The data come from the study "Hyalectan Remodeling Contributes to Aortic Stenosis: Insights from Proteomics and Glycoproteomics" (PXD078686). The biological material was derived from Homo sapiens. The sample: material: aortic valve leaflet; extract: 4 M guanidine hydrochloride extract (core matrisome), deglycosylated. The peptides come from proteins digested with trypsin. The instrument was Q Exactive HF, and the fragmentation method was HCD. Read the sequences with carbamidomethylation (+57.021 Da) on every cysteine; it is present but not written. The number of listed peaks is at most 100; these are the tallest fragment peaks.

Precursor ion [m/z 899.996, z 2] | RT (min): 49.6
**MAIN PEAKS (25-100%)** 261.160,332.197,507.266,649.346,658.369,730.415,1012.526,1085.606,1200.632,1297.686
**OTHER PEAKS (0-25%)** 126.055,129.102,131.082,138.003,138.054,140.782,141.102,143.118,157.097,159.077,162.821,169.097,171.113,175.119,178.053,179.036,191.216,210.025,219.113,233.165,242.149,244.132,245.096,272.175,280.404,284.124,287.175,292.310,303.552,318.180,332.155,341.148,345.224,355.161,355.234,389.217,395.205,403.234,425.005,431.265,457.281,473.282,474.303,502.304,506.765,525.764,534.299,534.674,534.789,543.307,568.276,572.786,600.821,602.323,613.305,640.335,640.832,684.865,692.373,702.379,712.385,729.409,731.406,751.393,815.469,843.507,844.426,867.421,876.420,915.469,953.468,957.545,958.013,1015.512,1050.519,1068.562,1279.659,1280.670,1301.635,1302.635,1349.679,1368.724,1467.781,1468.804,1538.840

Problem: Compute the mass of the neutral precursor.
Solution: From (m/z − 1.00728) × 2 we get 1797.977 Da.

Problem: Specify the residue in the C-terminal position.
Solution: R = arginine.

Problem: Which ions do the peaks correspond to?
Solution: 175.119 -> y(1)+; 345.224 -> y(3)+; 473.282 -> y(4)+; 602.323 -> y(5)+; 730.415 -> y(6)+; 843.507 -> y(7)+; 957.545 -> y(8)+; 1085.606 -> y(9)+; 543.307 -> y(9)++; 1200.632 -> y(10)+; 600.821 -> y(10)++; 1297.686 -> y(11)+; 649.346 -> y(11)++; 1368.724 -> y(12)+; 684.865 -> y(12)++; 1467.781 -> y(13)+; 1538.840 -> y(14)+; 261.160 -> b(2)+; 332.197 -> b(3)+; 431.265 -> b(4)+; 502.304 -> b(5)+; 534.299 -> y(9)-H2O++; 534.789 -> y(9)-NH3++; 1280.670 -> y(11)-NH3+; 640.335 -> y(11)-H2O++; 640.832 -> y(11)-NH3++; 233.165 -> a(2)+; 141.102 -> AP-CO internal; 143.118 -> AV-CO internal; 169.097 -> AP internal; 171.113 -> AV internal; 219.113 -> FA internal; 242.149 -> AVA internal; 284.124 -> APN[+0.9840] internal; 318.180 -> FAV internal; 341.148 -> PN[+0.9840]Q internal; 389.217 -> FAVA internal; 568.276 -> PN[+0.9840]QNL internal

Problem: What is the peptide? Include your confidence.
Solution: LFAVAPN[+0.9840]QNLKEQGLR, 99%

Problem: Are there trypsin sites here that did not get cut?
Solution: After K11; 1 in total.

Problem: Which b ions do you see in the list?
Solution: b2, b3, b4 and b5.